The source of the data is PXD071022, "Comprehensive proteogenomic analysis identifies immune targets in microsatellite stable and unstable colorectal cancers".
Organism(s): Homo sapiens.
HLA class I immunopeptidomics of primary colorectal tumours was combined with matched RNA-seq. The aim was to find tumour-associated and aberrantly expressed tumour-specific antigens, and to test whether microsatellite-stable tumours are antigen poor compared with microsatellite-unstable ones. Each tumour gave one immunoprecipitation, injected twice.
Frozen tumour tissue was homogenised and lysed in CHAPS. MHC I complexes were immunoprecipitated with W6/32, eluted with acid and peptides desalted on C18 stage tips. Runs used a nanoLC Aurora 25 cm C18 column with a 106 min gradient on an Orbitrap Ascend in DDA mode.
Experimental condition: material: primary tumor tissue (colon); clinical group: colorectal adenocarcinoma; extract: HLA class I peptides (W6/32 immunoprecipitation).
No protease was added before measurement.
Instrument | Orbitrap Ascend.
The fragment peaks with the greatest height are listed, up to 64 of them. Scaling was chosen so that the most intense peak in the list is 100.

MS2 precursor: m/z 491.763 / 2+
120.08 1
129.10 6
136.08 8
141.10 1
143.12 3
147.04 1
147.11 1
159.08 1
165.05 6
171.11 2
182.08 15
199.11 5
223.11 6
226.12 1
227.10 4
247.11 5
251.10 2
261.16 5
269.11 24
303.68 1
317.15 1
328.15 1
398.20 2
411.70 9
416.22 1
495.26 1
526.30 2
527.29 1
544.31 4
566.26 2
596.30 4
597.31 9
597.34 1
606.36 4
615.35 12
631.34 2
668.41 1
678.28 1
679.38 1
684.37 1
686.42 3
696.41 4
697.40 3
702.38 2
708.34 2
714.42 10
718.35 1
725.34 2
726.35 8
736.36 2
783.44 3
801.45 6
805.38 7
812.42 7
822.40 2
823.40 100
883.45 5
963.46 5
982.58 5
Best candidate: VAKTNTVSY
P(correct): 0.99
Elemental formula: C43H71N11O15
Calculated mass: 981.5131 Da
Matched intensity: 32%
Backbone bonds with an ion: 5 of 8
Protein match: C-myc promoter-binding protein (DENND4A, Q7Z401)
Protein positions: 200-208
Taxon: Homo sapiens
Observed mass: 981.511 Da
Assigned peaks:
136.08: imm Y
143.12: a2
171.11: b2
182.08: y1
251.10: y2-H2O
269.11: y2
317.15: internal TNT
416.22: internal TNTV
597.34: b6-H2O
615.35: b6
686.42: a7
696.41: b7-H2O
714.42: b7
783.44: b8-H2O
801.45: b8
812.42: y7
883.45: y8